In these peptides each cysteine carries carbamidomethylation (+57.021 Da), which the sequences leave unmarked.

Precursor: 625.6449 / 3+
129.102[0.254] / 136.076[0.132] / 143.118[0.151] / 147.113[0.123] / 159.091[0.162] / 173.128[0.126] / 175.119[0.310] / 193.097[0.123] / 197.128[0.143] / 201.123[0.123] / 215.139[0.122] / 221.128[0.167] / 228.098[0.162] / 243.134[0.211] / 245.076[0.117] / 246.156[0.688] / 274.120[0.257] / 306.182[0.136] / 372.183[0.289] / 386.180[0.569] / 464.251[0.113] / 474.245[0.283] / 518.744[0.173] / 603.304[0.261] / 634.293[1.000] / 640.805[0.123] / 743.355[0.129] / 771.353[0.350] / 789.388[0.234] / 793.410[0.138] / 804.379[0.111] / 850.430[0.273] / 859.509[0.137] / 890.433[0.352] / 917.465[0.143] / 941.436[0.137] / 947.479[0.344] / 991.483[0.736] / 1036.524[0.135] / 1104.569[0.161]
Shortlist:
#1 RDTFNHLTTWLEDAR, probability 99%
Formula: C82H123N25O26 | Calculated mass: 1873.9071 Da | Share of listed intensity explained: 57% | Bonds covered: 8 of 14 | From protein: Ras-related protein Rab-2A (Rab2a, P53994) | Location: 91-105
Peak annotations:
129.102[0.254] = ? / 136.076[0.132] = ? / 143.118[0.151] = ? / 147.113[0.123] = ? / 159.091[0.162] = W immonium / 173.128[0.126] = ? / 175.119[0.310] = y1 / 193.097[0.123] = ? / 197.128[0.143] = internal LT-H2O / 201.123[0.123] = ? / 215.139[0.122] = internal LT / 221.128[0.167] = ? / 228.098[0.162] = ? / 243.134[0.211] = internal LE / 245.076[0.117] = internal ED / 246.156[0.688] = y2 / 274.120[0.257] = ? / 306.182[0.136] = ? / 372.183[0.289] = ? / 386.180[0.569] = b6^2 / 464.251[0.113] = ? / 474.245[0.283] = ? / 518.744[0.173] = ? / 603.304[0.261] = y5 / 634.293[1.000] = b5 / 640.805[0.123] = ? / 743.355[0.129] = y12-NH3^2 / 771.353[0.350] = b6 / 789.388[0.234] = y6 / 793.410[0.138] = ? / 804.379[0.111] = ? / 850.430[0.273] = ? / 859.509[0.137] = ? / 890.433[0.352] = y7 / 917.465[0.143] = ? / 941.436[0.137] = ? / 947.479[0.344] = ? / 991.483[0.736] = y8 / 1036.524[0.135] = ? / 1104.569[0.161] = y9

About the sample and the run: Biological source: Mus musculus. Sample details: genotype: wild type. The protease used was trypsin. Data were collected with HCD fragmentation on Q Exactive Plus.